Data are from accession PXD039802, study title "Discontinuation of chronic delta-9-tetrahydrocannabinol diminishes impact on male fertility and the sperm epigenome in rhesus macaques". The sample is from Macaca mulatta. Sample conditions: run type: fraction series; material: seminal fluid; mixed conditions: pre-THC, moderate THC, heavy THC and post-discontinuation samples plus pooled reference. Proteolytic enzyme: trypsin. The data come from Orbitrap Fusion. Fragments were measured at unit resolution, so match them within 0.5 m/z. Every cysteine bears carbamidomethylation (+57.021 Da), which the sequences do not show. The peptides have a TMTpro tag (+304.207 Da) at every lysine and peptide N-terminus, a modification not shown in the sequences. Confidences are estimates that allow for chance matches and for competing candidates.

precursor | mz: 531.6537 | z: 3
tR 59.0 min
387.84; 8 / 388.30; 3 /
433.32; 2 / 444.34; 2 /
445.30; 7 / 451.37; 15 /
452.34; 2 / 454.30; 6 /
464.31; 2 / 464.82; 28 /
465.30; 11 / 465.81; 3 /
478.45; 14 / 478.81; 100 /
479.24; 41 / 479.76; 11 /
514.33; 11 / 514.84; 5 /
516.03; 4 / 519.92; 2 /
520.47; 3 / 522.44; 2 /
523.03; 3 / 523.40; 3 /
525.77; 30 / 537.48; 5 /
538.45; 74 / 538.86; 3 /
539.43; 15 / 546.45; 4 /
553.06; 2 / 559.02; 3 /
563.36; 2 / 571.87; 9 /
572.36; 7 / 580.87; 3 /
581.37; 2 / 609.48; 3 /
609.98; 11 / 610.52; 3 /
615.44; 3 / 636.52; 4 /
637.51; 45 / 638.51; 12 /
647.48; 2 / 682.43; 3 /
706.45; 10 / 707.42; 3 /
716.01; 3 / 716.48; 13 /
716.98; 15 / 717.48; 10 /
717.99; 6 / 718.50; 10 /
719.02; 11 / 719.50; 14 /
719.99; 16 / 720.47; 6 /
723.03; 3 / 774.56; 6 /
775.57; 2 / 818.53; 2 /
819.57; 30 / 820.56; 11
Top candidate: QLCLHVSK - almost certain, 99%
Modified residues: only the fixed ones | Molecular formula: C58[13C]14H123N15[15N]4O18S | Calculated monoisotopic mass: 1591.9365 Da | Precursor error: +1.7 ppm | Share of listed intensity explained: 51% | Bond coverage: 7 of 7 | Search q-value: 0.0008 | Precursor neutral mass: 1591.939 Da | Order not shown by the fragments: none
Annotated peaks: 433.32 [b1] | 444.34 [y5^2] | 451.37 [y1] | 452.34 [y1 M+1] | 478.81 [b5^2] | 520.47 [y2-H2O] | 525.77 [prec-H2O^3] | 538.45 [y2] | 546.45 [b2] | 571.87 [b7^2 or y7-H2O^2] | 637.51 [y3] | 638.51 [y3 M+1] | 706.45 [b3] | 707.42 [b3 M+1] | 774.56 [y4] | 775.57 [y4 M+1] | 819.57 [b4] | 820.56 [b4 M+1]